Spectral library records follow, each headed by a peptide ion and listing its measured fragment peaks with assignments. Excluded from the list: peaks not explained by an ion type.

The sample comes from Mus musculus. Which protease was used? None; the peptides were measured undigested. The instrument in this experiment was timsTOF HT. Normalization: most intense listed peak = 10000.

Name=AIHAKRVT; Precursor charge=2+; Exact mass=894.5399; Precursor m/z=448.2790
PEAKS
322.188  2031 (b3) | 356.219  10000 (y6++) | 375.236  375 (y3) | 393.225  578 (b4) | 412.760  1266 (y7++)
493.300  445 (int(HAKR)) | 503.333  3274 (y4) | 557.337  478 (y5-NH3) | 574.368  6934 (y5) | 694.395  372 (y6-NH3)
711.428  7217 (y6)
//
Estimated probability: 0.99